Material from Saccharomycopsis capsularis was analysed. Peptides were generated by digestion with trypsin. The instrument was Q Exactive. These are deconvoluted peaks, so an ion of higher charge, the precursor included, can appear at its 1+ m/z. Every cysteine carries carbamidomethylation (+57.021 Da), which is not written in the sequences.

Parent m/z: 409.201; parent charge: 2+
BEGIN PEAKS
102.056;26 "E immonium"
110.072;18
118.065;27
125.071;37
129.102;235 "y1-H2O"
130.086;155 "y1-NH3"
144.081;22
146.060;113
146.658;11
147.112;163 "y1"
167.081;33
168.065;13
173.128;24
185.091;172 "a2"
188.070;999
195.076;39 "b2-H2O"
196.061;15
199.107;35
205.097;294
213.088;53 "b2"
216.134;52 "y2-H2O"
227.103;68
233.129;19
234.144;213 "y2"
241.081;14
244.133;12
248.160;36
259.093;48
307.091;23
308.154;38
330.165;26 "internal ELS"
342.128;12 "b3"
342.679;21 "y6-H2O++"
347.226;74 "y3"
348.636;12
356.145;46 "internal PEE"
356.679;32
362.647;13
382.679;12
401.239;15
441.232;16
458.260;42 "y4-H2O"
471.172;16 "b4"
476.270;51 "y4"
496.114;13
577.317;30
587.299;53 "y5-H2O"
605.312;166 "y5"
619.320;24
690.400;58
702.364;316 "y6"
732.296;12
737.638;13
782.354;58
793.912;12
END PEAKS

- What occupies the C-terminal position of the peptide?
  The residue is lysine (K).

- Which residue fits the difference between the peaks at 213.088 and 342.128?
  For a gap of 129.040, the match is glutamate (E), with residue mass 129.043.

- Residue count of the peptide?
  7 amino acid residues.

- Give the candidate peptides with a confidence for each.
  1) DPEELSK	confident

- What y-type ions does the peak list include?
  y1, y2, y3, y4, y5 and y6.

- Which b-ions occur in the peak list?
  b2, b3 and b4.

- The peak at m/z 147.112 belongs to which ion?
  Ion: y1. m/z: 147.112. Corresponds to the last residue (K), charge 1+.

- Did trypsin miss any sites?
  No site was missed.